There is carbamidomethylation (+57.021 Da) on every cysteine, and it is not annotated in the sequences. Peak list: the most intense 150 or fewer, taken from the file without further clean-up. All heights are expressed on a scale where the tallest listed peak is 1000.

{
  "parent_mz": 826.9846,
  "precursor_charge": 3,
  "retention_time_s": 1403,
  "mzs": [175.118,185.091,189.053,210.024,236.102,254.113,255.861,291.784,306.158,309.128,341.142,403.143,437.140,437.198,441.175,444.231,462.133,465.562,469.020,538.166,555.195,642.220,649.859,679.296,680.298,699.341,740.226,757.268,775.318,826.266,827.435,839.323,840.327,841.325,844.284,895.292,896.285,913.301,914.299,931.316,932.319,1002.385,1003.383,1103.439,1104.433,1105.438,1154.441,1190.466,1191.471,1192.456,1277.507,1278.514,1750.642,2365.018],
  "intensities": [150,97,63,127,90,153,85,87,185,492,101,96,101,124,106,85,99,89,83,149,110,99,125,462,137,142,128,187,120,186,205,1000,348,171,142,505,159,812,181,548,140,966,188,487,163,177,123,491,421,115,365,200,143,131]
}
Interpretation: (+43.01)-QHMDSDSSPSSSSTYCNQMMR [0.90]
Error: +0.6 ppm
Share of listed intensity explained: 73%
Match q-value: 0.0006
Protein match: Ribonuclease pancreatic (RNASE1, P07998)
Location: 39-59
Peak labels:
175.12	y(1)
306.16	y(2)
437.20	y(3)
679.30	y(5)
839.32	y(6)
1002.39	y(7)
1103.44	y(8)
1190.47	y(9)
1277.51	y(10)
1154.44	y(20)++
309.13	b(2)
555.20	b(4)
642.22	b(5)
844.28	b(7)
931.32	b(8)
538.17	b(4)-NH3
740.23	b(6)-NH3
913.30	b(8)-H2O
185.09	int SP
680.30	y(5) iso1
840.33	y(6) iso1
841.33	y(6) iso2
914.30	b(8)-H2O iso1
932.32	b(8) iso1
1003.38	y(7) iso1
1104.43	y(8) iso1
1105.44	y(8) iso2
1191.47	y(9) iso1
1278.51	y(10) iso1

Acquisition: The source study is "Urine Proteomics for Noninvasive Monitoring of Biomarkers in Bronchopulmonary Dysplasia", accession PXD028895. Species: Homo sapiens. The sample: material: urine; time: within 72 hours of birth; extract: MStern Blotting tryptic digest. The digesting enzyme was trypsin. Data were collected with HCD fragmentation on Q Exactive.